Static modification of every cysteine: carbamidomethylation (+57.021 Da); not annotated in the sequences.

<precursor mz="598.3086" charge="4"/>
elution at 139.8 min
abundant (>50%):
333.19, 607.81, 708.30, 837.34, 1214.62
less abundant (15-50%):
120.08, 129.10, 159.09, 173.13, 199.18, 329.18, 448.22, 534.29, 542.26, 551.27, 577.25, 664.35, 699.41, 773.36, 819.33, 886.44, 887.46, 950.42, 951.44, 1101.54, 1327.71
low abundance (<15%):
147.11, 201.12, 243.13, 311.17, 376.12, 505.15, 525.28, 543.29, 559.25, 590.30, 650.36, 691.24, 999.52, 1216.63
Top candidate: ISQLTRMGPTELLIEMEDWK
Estimated probability: 0.99
Share of listed intensity explained: 74% | Organism: Homo sapiens
Assigned peaks: y6 837.34, y5 708.30, y2 333.19, b11 1214.62, b11++ 607.81, y7 950.42, y4 577.25, y3 448.22, imm W 159.09, b12 1327.71, b8 887.46, y6-H2O 819.33, b6 699.41, b12++ 664.35, a2 173.13, y1-H2O 129.10, b3 329.18, b10-H2O++ 534.29, b3-H2O 311.17, y1 147.11, int EL 243.13, int MED 376.12, b2 201.12, y4-H2O 559.25, b10++ 543.29

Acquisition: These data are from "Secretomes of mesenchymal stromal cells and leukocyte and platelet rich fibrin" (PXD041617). Sample source (organism): Homo sapiens. Conditions of this sample: material: L-PRF conditioned medium; extract: conditioned medium, 3 kDa ultrafiltration. Protein cleavage by trypsin. The spectra come from LTQ Orbitrap Elite, and fragmentation was by HCD.